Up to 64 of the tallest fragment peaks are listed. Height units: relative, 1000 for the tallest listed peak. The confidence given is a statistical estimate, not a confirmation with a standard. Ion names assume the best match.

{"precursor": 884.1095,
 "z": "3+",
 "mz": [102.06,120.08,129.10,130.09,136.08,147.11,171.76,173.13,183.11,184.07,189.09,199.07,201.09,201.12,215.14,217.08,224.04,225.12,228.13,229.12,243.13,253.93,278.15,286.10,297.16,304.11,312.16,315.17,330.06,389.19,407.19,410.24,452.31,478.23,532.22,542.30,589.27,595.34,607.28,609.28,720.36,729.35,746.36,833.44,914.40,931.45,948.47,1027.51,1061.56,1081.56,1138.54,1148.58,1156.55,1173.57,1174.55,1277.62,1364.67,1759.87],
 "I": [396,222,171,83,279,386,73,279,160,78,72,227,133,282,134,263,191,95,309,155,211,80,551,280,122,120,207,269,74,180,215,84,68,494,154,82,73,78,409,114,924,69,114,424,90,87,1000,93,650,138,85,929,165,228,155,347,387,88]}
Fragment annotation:
102.06  immonium E
129.10  y1-H2O
130.09  y1-NH3
147.11  y1
173.13  SL-CO internal
183.11  SL-H2O internal
189.09  SE-CO internal
199.07  SE-H2O internal
201.09  EA internal
201.12  SL internal
215.14  LE-CO internal
217.08  SE internal
225.12  LE-H2O internal
228.13  b2
229.12  LD internal
243.13  LE internal
278.15  y2
286.10  SES-H2O internal
297.16  b3-H2O
304.11  SES internal
315.17  b3
389.19  y3-H2O
407.19  y3
410.24  b4-H2O
478.23  y4
542.30  b5
589.27  y5-H2O
607.28  y5
720.36  y6
833.44  y7
931.45  b9
948.47  y8
1027.51  b10-NH3
1061.56  y9
1148.58  y10
1156.55  b11-NH3
1173.57  b11
1277.62  y11
1364.67  y12
Top hit: INSLNTNSSLELSESLDILEAEMK
Estimated confidence: 0.99
Other contenders: none
Elemental formula: C111H188N28O44S
Monoisotopic mass: 2649.3055 Da
Bond coverage: 17 of 23
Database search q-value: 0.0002
Source protein: Uncharacterized HTH-type transcriptional regulator YuxN (yuxN, P40950)
Protein positions: 230-253
Taxon: Bacillus subtilis
Observed mass: 2649.307 Da
Order not fixed by the main ion series: I1-N2, L4-N5, T6-S9, L10-E11

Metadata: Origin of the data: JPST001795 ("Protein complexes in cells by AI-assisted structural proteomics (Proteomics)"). Organism of origin: Bacillus subtilis subsp. subtilis str. 168. In-cell crosslinking mass spectrometry (DSSO crosslinker) and co-fractionation mass spectrometry were combined to identify protein–protein interactions in Bacillus subtilis 168. The interactions were then modelled with AlphaFold-Multimer. A whole-cell label-free proteome of untreated cells was used to estimate protein abundance. Cells lysed with lysozyme and sonication, proteins precipitated with chloroform/methanol, reduced, alkylated with acrylamide and digested with LysC/trypsin, then cleaned on C18 StageTips; 90 min reversed-phase nanoLC on a Q Exactive HF with HCD. The sample: strain: 168. Protein cleavage by trypsin.